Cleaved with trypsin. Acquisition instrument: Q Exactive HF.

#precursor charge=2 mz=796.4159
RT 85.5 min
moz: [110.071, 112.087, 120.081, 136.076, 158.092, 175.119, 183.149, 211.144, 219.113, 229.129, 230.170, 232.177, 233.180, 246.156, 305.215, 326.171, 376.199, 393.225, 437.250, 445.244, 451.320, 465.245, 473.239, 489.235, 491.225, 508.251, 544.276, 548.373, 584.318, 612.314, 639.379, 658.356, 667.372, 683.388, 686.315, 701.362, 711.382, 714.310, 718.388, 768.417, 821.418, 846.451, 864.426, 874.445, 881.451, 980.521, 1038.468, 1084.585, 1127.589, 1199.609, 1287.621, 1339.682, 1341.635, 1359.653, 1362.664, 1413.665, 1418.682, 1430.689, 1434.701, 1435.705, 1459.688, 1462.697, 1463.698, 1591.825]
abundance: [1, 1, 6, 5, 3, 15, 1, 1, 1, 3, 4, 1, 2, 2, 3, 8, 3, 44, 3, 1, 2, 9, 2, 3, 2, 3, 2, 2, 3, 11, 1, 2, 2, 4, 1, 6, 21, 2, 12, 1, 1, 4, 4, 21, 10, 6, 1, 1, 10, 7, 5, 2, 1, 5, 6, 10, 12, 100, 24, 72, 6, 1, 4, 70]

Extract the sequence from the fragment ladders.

The precursor has m/z 796.4159 and charge 2+, which gives a neutral mass of 1590.817 Da.

y series, read from the C-terminus, starting from water plus a proton (19.018):
y1 175.119: +156.101 = R
y2 246.156: +71.037 = A
y3 393.225: +147.069 = F
y4 508.251: +115.026 = D
y6 718.388: +210.137 = a gap that could be L/I + P
y7 881.451: +163.063 = Y
y8 980.521: +99.070 = V
y9 1127.589: +147.068 = F
Taking the last y ion from MH+ leaves 464.24 = C(+57.02) with the terminal +304.21

b ladder (N-terminus first), start = proton (1.007):
b1 465.245: +464.238 = C(+57.02) with the terminal +304.21
b2 612.314: +147.069 = F
b3 711.382: +99.068 = V
b4 874.445: +163.063 = Y
b6 1084.585: +210.140 = a gap that could be L/I + P
b7 1199.609: +115.024 = D
Remainder from the last b ion to MH+ minus water: 374.20 = a stretch of undetermined residues

Together the steps give (tmtpro)-C(cam)FVY<gap 210.140>DFAR, with each open stretch written as its mass.

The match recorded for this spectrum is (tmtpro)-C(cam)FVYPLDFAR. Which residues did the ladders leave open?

PL weighs 210.137, for the gap of 210.140.
The peptide's calculated mass is 1590.819 Da.

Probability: 99%
Annotated peaks: y(1) at 175.119, y(2) at 246.156, y(3) at 393.225, y(4) at 508.251, y(6) at 718.388, y(7) at 881.451, y(8) at 980.521, y(9) at 1127.589, b(1) at 465.245, b(2) at 612.314, b(3) at 711.382, b(4) at 874.445, b(6) at 1084.585, b(7) at 1199.609, y(1)-17 at 158.092, y(2)-17 at 229.129, y(3)-17 at 376.199, y(4)-17 at 491.225, y(6)-17 at 701.362, y(7)-17 at 864.426, a(1) at 437.250, a(2) at 584.318, a(3) at 683.388, a(4) at 846.451, prec at 1591.825, int(PLD) at 326.171, int(PLDF) at 473.239, int(YPLD) at 489.235, int(PLDFA) at 544.276, imm R-17 at 112.087, imm F at 120.081, imm Y at 136.076, tag ion at 305.215